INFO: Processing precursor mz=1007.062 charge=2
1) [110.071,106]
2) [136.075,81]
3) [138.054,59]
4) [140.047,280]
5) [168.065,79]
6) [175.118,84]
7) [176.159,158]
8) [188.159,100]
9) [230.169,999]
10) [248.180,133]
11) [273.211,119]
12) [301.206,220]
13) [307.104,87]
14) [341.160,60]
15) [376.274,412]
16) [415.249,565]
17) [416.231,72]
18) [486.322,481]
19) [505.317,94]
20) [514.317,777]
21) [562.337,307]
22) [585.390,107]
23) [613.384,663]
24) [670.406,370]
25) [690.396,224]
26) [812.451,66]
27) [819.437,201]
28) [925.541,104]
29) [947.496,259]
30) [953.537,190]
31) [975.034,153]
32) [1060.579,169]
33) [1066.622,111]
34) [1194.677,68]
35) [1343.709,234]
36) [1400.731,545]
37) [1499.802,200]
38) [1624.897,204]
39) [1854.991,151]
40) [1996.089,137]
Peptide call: (+229.16)-ANVVGPWIQQ(+0.98)QGEK(+229.16)
Estimated probability: 0.98
Modified residues: a TMT 6/10/11-plex tag on the N-terminus, deamidation on Q10 and a TMT 6/10/11-plex tag on K14
Formula: C85[13C]8H147N21[15N]2O26
Cleavages seen: 12 of 13
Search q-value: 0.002
Precursor neutral mass: 2012.109 Da
Annotation: 230.169 (whole tag), 514.317 (b3), 613.384 (b4), 415.249 (b2), 1400.731 (y10), 486.322 (a3), 376.274 (y1), 670.406 (b5), 562.337 (y3), 947.496 (y6), 1343.709 (y9), 690.396 (y4), 301.206 (b1), 819.437 (y5), 1499.802 (y11), 953.537 (b7), 1060.579 (y7), 273.211 (a1), 1066.622 (b8), 585.390 (a4), 925.541 (a7), 505.317 (y2), 1194.677 (b9), 341.160 (internal GPW)

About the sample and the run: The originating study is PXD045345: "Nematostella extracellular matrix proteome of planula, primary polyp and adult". The sample is from Nematostella vectensis. The sample: material: decellularized mesoglea (extracellular matrix). Digest: trypsin. The spectra were recorded on Q Exactive.